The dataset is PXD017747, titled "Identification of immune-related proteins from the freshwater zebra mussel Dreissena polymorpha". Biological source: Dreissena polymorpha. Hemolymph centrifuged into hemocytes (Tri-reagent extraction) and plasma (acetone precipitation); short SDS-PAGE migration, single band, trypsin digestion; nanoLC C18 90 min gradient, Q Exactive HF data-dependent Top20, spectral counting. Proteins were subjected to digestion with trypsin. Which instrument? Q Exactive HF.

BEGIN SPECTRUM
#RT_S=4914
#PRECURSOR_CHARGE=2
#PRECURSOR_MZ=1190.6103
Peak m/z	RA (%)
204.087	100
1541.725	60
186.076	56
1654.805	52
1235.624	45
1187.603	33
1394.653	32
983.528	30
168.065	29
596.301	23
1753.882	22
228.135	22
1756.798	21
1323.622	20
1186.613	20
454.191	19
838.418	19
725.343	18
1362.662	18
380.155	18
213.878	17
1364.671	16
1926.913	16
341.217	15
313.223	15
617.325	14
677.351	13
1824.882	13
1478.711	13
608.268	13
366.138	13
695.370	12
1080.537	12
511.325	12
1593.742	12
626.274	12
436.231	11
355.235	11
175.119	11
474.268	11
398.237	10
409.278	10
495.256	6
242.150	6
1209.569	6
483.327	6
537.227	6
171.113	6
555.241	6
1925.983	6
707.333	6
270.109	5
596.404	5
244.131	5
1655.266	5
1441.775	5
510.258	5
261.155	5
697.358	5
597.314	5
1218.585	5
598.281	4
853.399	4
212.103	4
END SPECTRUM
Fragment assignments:
- b2, 171.113
- b3, 228.135
- internal AGL, 242.150
- y2-17, 244.131
- y2, 261.155
- a4, 313.223
- b4, 341.217
- internal AGLL, 355.235
- a6, 483.327
- y4, 495.256
- b6, 511.325
- y5, 596.301
- y6, 695.370
- y11-17, 1218.585
- y11, 1235.624
- y12, 1364.671
- y13, 1478.711
- y14, 1593.742
- y15, 1756.798
- y17, 1926.913
Top candidate: VAGLLGIYDNEPSNELVTSFNK - secure, 99%
Modifications: none
Calculated mass: 2379.1958 Da
Intensity explained: 26%
Bond coverage: 14 of 21
Measured neutral mass: 2379.206 Da